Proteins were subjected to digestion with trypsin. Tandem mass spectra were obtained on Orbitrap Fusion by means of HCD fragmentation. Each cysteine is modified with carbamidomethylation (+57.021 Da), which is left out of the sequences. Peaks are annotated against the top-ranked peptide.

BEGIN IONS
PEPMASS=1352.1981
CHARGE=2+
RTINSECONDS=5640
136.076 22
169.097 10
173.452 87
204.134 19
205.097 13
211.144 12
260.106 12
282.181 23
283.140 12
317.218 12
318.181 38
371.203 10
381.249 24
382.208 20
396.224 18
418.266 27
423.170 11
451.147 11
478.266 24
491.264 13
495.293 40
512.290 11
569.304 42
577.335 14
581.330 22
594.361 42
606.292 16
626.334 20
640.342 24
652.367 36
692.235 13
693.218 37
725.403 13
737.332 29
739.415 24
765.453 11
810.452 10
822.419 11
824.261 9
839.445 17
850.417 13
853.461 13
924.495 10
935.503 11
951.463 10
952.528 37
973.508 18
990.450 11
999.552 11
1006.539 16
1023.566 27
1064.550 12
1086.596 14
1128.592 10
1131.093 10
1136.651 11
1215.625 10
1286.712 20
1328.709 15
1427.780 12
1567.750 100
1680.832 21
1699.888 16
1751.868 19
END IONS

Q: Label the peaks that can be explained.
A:
  491.264 y4
  606.292 y5
  737.332 y6
  850.417 y7
  951.463 y8
  1064.550 y9
  1567.750 y13
  1680.832 y14
  1751.868 y15
  382.208 b4
  495.293 b5
  594.361 b6
  725.403 b7
  839.445 b8
  952.528 b9
  1023.566 b10
  1136.651 b11
  478.266 b5-NH3
  577.335 b6-NH3
  822.419 b8-NH3
  935.503 b9-NH3
  1006.539 b10-NH3
  169.097 PA internal
  211.144 LP internal
  282.181 PAL internal
  283.140 NPA internal
  381.249 PALV internal
  396.224 NPAL internal
  512.290 PALVM internal
  626.334 PALVMN internal
  136.076 imm Y

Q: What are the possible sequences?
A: VNPALVMNIALPYQDLTIMDACIK (secure)
Likely interfering peptide: QMYDGDMYGSGAVLSEAYIAYTIGK/2 at m/z 1352.12, with y2 204.134, b2 260.106, y3 317.218, y4 418.266, b3 423.170, y5 581.330, y6 652.367, y7 765.453, y9 999.552, y10 1128.592, y11 1215.625, y12 1328.709, y13 1427.780, y17 1699.888